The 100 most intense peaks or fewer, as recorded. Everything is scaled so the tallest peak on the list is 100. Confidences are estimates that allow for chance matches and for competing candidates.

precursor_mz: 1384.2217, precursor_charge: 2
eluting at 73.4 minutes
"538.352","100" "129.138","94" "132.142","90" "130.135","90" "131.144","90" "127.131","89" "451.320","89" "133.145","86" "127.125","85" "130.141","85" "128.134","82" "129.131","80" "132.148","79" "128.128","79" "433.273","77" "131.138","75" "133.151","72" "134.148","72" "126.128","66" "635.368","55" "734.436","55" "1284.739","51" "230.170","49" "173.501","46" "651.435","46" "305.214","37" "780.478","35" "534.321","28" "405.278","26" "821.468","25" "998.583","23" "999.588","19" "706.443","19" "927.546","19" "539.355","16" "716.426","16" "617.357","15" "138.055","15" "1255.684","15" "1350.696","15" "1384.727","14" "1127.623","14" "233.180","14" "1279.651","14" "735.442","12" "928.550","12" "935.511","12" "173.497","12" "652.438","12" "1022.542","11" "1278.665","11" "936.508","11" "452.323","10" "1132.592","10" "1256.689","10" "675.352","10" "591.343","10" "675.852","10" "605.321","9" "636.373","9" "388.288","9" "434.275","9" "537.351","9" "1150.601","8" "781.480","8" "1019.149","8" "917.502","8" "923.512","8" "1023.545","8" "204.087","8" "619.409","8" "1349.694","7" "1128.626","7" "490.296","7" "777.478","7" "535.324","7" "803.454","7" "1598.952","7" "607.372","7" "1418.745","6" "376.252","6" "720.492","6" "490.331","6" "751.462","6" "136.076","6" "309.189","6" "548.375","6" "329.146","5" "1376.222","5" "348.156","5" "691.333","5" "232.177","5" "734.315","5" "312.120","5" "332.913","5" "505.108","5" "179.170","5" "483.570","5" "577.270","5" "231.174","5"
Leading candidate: [+304.2071]-QTTVSNSQQAYQEAFEISK[+304.2071] (almost certain)
Molecular formula: C108[13C]14H193N27[15N]4O41 | Calculated monoisotopic mass: 2766.4321 Da | Precursor mass error: -1.2 ppm | Backbone bonds with an ion: 18 of 18 | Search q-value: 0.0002 | Precursor neutral mass: 2766.429 Da | Order taken from the database: none
Fragment annotation: 451.320 = y1, 538.352 = y2, 651.435 = y3, 780.478 = y4, 927.546 = y5, 998.583 = y6, 1127.623 = y7, 1255.684 = y8, 1418.745 = y9, 433.273 = b1, 534.321 = b2, 635.368 = b3, 734.436 = b4, 821.468 = b5, 935.511 = b6, 1022.542 = b7, 1150.601 = b8, 1278.665 = b9, 1349.694 = b10, 617.357 = b3-H2O, 716.426 = b4-H2O, 803.454 = b5-H2O, 917.502 = b6-H2O, 1132.592 = b8-H2O, 405.278 = a1, 607.372 = a3, 706.443 = a4, 329.146 = internal-QEA, 348.156 = internal-EAF, 136.076 = imm(Y), 305.214 = cleaved tag, 126.128 = reporter, 127.125 = reporter, 127.131 = reporter, 128.128 = reporter, 128.134 = reporter, 129.131 = reporter, 129.138 = reporter, 130.135 = reporter, 130.141 = reporter, 131.138 = reporter, 131.144 = reporter, 132.142 = reporter, 132.148 = reporter, 133.145 = reporter, 133.151 = reporter, 134.148 = reporter, 434.275 = b1 iso1, 452.323 = y1 iso1, 535.324 = b2 iso1, 539.355 = y2 iso1, 636.373 = b3 iso1, 652.438 = y3 iso1, 735.442 = b4 iso1, 781.480 = y4 iso1, 928.550 = y5 iso1, 936.508 = b6 iso1, 999.588 = y6 iso1, 1023.545 = b7 iso1, 1128.626 = y7 iso1, 1256.689 = y8 iso1

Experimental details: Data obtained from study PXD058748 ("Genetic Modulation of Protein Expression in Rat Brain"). The sample material stems from Rattus norvegicus. Recorded for this sample: material: whole brain. The peptides come from proteins digested with trypsin. Which instrument and fragmentation? Orbitrap Fusion and HCD.